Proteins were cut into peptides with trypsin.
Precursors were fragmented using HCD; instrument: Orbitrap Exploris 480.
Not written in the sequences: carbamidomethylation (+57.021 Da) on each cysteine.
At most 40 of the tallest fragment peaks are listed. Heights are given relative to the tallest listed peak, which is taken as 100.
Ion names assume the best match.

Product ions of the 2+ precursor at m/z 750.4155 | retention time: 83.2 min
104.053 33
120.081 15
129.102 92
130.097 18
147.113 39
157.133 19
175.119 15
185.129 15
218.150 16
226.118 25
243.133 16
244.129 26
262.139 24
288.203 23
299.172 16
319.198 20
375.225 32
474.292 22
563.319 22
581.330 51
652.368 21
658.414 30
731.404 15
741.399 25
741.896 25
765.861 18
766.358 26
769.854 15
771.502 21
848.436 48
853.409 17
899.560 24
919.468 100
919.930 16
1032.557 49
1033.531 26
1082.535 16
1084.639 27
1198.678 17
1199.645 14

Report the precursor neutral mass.
(m/z − 1.00728) × 2 = 1498.816 Da.

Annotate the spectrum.
y1-H2O = 129.102; y1 = 147.113; immonium M = 104.053; y3 = 375.225; y6 = 658.414; y10 = 1084.639; y2-H2O = 244.129; precursor-NH3 2+ = 741.896; y8 = 899.560; y2 = 262.139; y4 = 474.292; y7 = 771.502; y11 = 1198.678

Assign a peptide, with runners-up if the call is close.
{"LGMNGQQIALVLDK": "confident"}

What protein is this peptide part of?
Chaperone protein ClpB (clpB1, A0A6N2XF35, Bacteroides intestinalis), residues 53 to 66; number of other genes with the same peptide: 1.

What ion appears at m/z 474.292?
m/z 474.292 represents y4, namely the last 4 residues (VLDK), charge 1+.